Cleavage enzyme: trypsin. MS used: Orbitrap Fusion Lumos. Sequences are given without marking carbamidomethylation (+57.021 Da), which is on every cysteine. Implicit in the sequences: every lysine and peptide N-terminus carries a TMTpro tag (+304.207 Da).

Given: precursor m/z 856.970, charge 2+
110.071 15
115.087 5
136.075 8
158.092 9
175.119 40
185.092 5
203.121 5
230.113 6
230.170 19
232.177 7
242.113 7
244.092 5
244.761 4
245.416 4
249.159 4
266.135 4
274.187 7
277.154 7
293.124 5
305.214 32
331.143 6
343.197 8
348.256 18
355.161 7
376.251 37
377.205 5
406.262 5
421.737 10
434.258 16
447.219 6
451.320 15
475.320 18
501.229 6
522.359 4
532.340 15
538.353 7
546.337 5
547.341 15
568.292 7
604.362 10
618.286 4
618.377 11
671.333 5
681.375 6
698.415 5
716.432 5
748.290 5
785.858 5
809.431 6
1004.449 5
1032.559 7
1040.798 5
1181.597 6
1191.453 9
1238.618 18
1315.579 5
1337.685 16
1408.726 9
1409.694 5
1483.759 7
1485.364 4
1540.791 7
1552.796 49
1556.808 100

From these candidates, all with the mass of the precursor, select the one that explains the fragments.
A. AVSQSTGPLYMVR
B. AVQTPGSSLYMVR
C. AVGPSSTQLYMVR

AVGPSSTQLYMVR, listed as C. b and y ion matches: 9 for A, 9 for B and 13 for C.

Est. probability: 99%
Fragment assignments: y1 +R (175.12), y2 +V (274.19), y4 +YM (568.29), y5 +L (681.38), y6 +Q (809.43), y10 (1181.60), y11 +G (1238.62), y12 +V (1337.69), b1 +A (376.25), b2 +V (475.32), b3 +G (532.34), b5 +PS (716.43), b8 +STQ (1032.56), y1-NH3 (158.09), b5-H2O (698.42), a1 (348.26), int. GPS (242.11), int. TQL (343.20), int. PSSTQ (501.23), immonium Y (136.08), cleaved tag (305.21)